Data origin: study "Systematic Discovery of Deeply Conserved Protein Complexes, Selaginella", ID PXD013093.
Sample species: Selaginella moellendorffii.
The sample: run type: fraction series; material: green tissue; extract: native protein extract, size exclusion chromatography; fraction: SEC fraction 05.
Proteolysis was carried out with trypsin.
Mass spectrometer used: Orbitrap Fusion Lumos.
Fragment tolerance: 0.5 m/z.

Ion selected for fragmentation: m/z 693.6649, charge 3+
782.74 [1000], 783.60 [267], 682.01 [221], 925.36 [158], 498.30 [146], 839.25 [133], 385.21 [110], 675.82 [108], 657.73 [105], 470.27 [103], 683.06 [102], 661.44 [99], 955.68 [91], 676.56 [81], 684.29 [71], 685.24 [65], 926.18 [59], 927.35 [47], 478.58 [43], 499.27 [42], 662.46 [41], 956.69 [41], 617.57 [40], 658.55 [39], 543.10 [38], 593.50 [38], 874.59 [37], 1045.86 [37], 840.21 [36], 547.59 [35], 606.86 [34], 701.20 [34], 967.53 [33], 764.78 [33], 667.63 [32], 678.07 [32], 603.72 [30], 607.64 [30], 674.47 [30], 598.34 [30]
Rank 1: ETGDIYSTQEPQLAFHSR
Probability correct: 0.99
Modified residues: none; Monoisotopic mass: 2077.9705 Da; Cleavages seen: 6 of 17; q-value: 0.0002; Protein: PCI domain-containing protein (SELMODRAFT_231540, D8RHS0); Position in protein: 411-428; Observed mass: 2077.973 Da
Peak assignments: 385.21 = b4-H2O | 498.30 = b9^2 or b5-H2O | 606.86 = y10^2 | 657.73 = y11^2 | 782.74 = y13^2 | 839.25 = y14^2 | 925.36 = y16^2 | 955.68 = y8 | 956.69 = y8 iso1